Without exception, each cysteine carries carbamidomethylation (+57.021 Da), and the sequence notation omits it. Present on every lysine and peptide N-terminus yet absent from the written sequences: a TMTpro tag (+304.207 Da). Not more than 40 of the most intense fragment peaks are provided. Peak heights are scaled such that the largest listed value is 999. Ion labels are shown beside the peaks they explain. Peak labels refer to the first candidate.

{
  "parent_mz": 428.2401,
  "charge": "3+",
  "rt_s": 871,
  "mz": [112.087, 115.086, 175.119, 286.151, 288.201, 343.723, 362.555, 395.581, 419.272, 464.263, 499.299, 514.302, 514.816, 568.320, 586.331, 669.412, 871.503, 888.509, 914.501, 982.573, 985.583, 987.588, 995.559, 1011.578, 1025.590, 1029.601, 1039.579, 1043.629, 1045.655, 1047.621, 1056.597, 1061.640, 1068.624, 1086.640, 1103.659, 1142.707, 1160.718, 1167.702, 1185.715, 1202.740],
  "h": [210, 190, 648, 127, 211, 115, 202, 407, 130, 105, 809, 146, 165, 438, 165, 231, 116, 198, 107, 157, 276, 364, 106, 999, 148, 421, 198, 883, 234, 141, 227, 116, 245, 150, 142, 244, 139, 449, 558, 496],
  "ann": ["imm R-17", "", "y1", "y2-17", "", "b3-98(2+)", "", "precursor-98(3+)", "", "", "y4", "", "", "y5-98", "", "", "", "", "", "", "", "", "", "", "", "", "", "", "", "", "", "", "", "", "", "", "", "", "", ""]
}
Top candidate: RRS[+79.9663]PVQR
How sure: firm
Precursor mass error: -0.5 ppm; Bonds covered: 2 of 6; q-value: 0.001; From protein: Serine/threonine-protein kinase 35 (Stk35, Q80ZW0); Taxon: Mus musculus; Order taken from the database: R1-S3, P4-Q6

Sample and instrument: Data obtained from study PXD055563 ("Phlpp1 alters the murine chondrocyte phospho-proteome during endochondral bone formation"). Sample species: Mus musculus. Protein cleavage by trypsin. The instrument in this experiment was Orbitrap Fusion Lumos.